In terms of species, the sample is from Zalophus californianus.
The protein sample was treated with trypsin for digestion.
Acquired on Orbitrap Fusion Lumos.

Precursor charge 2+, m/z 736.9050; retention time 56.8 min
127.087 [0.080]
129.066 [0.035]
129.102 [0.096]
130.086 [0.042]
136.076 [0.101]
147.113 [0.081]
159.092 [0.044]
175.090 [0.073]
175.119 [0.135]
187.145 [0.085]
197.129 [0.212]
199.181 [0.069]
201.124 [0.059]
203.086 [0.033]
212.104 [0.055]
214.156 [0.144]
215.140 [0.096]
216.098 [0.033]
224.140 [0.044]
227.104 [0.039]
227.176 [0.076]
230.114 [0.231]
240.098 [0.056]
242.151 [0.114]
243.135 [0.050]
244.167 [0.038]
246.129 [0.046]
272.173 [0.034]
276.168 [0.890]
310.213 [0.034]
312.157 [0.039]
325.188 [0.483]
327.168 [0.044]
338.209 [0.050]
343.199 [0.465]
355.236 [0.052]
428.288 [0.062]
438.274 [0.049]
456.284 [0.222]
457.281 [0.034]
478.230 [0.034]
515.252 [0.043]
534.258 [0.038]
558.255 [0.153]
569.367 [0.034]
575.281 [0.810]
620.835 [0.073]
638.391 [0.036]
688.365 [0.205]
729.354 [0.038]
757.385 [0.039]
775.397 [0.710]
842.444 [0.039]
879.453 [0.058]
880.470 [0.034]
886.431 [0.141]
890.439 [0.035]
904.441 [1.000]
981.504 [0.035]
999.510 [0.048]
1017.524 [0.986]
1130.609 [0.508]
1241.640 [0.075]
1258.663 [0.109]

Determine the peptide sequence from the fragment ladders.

The precursor sits at m/z 736.9050 with charge 2+, so the neutral mass is 1471.795 Da.

y series (read from the C-terminus; start 19.018, water plus a proton):
y1 175.119: +156.101 = R
y2 276.168: +101.049 = T
y4 478.230: +202.062 = a gap that could be A + M, or D + S
y5 575.281: +97.051 = P
y6 688.365: +113.084 = L/I
y7 775.397: +87.032 = S
y8 904.441: +129.044 = E
y9 1017.524: +113.083 = L/I
y10 1130.609: +113.085 = L/I
y11 1258.663: +128.054 = Q
From the final y ion to the full peptide (MH+): 214.14 = a gap that could be L/I + T

From the N-terminus, the b series, with one proton (1.007) as its origin:
b2 215.140: +214.133 = a gap that could be L/I + T
b3 343.199: +128.059 = Q
b4 456.284: +113.085 = L/I
b5 569.367: +113.083 = L/I

These steps get as far as [214.133]QLLESLP[202.062]TR, leaving the gaps open. L = Leu or Ile.

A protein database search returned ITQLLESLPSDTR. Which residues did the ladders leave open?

Gap 214.133 -> IT (214.132)
Gap 202.062 -> SD (202.059)
The whole peptide comes to 1471.788 Da, against 1471.795 measured.

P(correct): 99%
Peak annotations:
  175.119 y1
  187.145 a2
  197.129 b2-H2O
  199.181 internal-LL-CO
  201.124 internal-SL
  212.104 internal-TQ-H2O
  214.156 internal-QL-CO
  215.140 b2
  227.176 internal-LL
  230.114 internal-TQ
  242.151 internal-QL
  243.135 internal-LE
  276.168 y2
  325.188 b3-H2O
  343.199 b3
  355.236 internal-QLL
  428.288 a4
  438.274 b4-H2O
  456.284 b4
  478.230 y4
  558.255 y5-NH3
  569.367 b5
  575.281 y5
  620.835 y11-H2O++
  688.365 y6
  757.385 y7-H2O
  775.397 y7
  886.431 y8-H2O
  904.441 y8
  999.510 y9-H2O
  1017.524 y9
  1130.609 y10
  1241.640 y11-NH3
  1258.663 y11